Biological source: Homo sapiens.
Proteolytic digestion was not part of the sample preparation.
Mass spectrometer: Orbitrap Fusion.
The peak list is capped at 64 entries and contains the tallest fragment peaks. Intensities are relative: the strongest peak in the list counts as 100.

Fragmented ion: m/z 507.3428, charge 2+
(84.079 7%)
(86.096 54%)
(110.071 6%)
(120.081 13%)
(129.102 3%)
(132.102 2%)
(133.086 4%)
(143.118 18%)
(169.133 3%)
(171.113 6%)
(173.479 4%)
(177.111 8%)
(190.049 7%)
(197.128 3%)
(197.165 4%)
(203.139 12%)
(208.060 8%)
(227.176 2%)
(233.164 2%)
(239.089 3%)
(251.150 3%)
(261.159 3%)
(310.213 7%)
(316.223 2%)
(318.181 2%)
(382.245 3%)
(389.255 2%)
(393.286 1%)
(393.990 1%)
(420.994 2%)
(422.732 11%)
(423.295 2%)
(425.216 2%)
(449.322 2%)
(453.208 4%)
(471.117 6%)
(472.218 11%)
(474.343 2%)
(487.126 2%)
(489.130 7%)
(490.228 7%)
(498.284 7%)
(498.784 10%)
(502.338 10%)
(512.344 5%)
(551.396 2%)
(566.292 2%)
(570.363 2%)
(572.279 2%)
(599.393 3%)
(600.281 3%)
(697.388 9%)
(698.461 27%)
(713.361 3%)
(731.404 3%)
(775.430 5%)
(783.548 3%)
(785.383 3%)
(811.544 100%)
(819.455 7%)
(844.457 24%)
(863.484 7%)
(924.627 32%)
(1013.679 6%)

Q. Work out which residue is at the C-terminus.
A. A = alanine.

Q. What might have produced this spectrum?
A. KIFLPVLLA
How sure: almost certain
Competing matches: none found

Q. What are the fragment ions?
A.
immonium L/I: 86.10
immonium F: 120.08
internal PV-CO: 169.13
internal PV: 197.13
y_2: 203.14
internal LL: 227.18
internal IF-CO: 233.16
internal IF: 261.16
internal LPV: 310.21
y_3: 316.22
b_3: 389.26
internal LPVL: 423.30
a_4: 474.34
b_4: 502.34
y_5: 512.34
b_5: 599.39
b_6: 698.46
a_7: 783.55
b_7: 811.54
b_8: 924.63
precursor: 1013.68
Likely also present: GIFSDIHLL/2 at m/z 507.79, with y_1 132.10, b_2 171.11, b_3 318.18, y_3 382.25, y_6 697.39, y_7 844.46